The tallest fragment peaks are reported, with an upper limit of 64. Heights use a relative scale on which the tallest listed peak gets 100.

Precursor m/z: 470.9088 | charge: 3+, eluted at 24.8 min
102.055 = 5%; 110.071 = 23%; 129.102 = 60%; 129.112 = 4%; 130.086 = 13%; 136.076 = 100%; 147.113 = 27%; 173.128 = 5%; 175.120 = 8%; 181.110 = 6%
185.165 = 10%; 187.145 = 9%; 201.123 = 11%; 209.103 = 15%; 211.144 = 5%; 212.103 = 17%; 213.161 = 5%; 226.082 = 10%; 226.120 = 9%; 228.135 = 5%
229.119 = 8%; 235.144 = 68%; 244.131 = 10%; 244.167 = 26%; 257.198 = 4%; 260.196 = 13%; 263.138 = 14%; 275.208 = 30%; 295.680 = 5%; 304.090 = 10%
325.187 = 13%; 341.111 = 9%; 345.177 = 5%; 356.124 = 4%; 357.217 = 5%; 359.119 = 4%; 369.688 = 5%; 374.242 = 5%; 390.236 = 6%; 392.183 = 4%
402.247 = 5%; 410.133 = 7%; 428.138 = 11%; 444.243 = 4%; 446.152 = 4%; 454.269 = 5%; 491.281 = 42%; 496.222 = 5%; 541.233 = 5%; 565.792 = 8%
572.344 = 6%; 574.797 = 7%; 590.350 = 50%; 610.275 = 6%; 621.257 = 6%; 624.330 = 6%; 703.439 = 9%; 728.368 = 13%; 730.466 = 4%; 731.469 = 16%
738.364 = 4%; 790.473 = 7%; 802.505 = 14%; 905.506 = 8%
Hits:
* YVENDSIVTDKK - 99%
Modifications: none
Molecular formula: C61H99N15O23
Calculated mass: 1409.7038 Da
Intensity explained: 66%
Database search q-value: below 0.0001
Identified fragments: 102.06 is E immonium, 129.10 is y1-H2O, 130.09 is y1-NH3, 136.08 is Y immonium, 147.11 is y1, 173.13 is internal SI-CO, 185.17 is internal IV-CO, 201.12 is internal SI, 213.16 is internal IV, 229.12 is internal VE, 235.14 is a2, 244.13 is internal DK, 257.20 is y2-H2O, 263.14 is b2, 275.21 is y2, 295.68 is y5++, 341.11 is internal END-H2O, 345.18 is internal TDK, 359.12 is internal END, 390.24 is y3, 392.18 is b3, 444.24 is y8-H2O++, 446.15 is internal ENDS, 491.28 is y4, 565.79 is y10-H2O++, 572.34 is y5-H2O, 574.80 is y10++, 590.35 is y5, 621.26 is b5, 624.33 is y11++, 703.44 is y6, 790.47 is y7, 905.51 is y8

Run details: The material is from Maribacter sp. MAR_2009_72. Experimental condition: strain: MAR_2009_72 (DSM 29384); material: cells; medium: HaHa_100V with 0.3 g/L casamino acids; treatment: galactose; dose: 2 g/L; time: harvest at OD600 0.25. The proteins underwent trypsin digestion. For these measurements the instrument was Q Exactive HF and fragmentation was done by HCD.